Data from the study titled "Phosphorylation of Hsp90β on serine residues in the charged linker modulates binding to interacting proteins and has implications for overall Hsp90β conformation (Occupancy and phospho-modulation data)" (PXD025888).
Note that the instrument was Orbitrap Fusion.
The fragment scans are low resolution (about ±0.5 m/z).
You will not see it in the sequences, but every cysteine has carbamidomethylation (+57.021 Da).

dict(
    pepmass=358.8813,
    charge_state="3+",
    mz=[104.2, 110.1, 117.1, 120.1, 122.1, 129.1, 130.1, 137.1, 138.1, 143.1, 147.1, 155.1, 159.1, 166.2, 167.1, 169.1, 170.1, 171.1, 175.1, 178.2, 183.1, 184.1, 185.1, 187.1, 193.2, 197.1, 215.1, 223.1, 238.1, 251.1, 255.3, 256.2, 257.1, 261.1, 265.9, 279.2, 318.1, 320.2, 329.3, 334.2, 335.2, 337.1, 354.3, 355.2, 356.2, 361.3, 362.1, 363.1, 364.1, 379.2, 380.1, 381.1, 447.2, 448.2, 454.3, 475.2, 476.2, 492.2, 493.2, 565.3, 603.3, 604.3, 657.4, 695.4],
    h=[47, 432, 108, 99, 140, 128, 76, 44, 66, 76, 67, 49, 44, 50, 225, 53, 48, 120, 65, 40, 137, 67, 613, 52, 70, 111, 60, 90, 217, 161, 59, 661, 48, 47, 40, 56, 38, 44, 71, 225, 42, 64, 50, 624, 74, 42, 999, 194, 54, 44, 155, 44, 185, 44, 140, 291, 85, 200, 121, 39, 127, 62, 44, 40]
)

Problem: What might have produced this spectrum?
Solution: ELHLQVVAR[+10.0083] (0.99)

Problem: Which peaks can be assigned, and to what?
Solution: y1 = 185.1; y2 = 256.2; y3 = 355.2; y4 = 454.3; y6 = 695.4; b3 = 380.1; y1-H2O = 167.1; b3-H2O = 362.1; b4-H2O = 475.2; b5-H2O = 603.3; a2 = 215.1; y2-H2O or b4-H2O^2+ = 238.1; H immonium = 110.1; y3 isotope = 356.2; b3-H2O isotope = 363.1; b3 isotope = 381.1; b4-H2O isotope = 476.2